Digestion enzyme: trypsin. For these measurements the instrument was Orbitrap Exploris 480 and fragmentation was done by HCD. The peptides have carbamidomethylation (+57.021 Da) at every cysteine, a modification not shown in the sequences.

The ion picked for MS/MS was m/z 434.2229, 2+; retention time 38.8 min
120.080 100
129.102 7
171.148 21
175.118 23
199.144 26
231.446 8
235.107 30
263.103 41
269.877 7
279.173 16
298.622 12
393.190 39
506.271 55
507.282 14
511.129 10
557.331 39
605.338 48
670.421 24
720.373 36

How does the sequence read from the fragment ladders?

Given a precursor m/z of 434.2229 and a charge of 2+, the neutral mass equals 866.431 Da.

y series, read from the C-terminus, starting from water plus a proton (19.018):
y1 175.118: +156.100 = R
y3 393.190: +218.072 = a gap (could be A + M(+15.99), or M + S, in either order)
y4 506.271: +113.081 = L/I
y5 605.338: +99.067 = V
y6 720.373: +115.035 = D
What remains between the final y ion and the whole peptide (MH+)? 147.07 = F

These singly charged ions give only part of the sequence: FDVL[218.072]R. Each L may be isoleucine.

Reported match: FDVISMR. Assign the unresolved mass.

The gap of 218.072 is SM, calculated 218.073.
The whole peptide comes to 866.432 Da, against 866.431 measured.

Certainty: near certain
Ion assignments: 175.118: y1, 393.190: y3, 506.271: y4, 605.338: y5, 720.373: y6, 263.103: b2, 235.107: a2, 120.080: immonium F